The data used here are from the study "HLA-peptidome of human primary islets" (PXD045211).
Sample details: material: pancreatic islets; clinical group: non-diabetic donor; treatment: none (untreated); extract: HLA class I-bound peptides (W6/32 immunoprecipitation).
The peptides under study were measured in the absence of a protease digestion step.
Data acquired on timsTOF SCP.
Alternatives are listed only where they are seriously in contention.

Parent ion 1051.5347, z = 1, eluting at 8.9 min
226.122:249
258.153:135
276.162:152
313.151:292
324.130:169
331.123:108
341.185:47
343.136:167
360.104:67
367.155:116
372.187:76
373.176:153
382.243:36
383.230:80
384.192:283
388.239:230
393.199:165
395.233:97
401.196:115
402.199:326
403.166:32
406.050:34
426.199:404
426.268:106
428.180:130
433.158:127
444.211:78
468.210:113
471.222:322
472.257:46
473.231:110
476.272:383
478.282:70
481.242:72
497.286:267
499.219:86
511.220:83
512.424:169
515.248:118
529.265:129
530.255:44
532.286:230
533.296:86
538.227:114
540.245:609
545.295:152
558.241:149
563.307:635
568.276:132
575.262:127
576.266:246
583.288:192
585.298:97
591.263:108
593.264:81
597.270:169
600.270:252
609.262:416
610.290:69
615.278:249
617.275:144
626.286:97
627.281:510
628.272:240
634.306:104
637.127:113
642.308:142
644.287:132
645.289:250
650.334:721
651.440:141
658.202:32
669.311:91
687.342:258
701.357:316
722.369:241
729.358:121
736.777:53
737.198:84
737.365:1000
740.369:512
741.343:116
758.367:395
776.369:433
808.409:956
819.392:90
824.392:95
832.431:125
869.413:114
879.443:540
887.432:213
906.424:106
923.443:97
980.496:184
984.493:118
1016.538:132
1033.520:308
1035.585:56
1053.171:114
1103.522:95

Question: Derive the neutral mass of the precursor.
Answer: With 1.00728 as the proton mass, (m/z − 1.00728) × 1 = 1050.527 Da.

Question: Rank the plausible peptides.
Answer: ATAASSSSLEK (firm, 99%)

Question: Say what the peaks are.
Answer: 737.365 [y7+], 808.409 [y8+], 650.334 [y6+], 563.307 [y5+], 879.443 [y9+], 776.369 [b9+], 758.367 [b9-H2O+], 476.272 [y4+], 402.199 [b5+], 471.222 [b6-H2O+], 1033.520 [precursor-H2O+], 384.192 [b5-H2O+], 645.289 [b8-H2O+], 576.266 [b7+], 887.432 [b10-H2O+], 980.496 [y10+], 276.162 [y2+], 545.295 [y5-H2O+], 558.241 [b7-H2O+]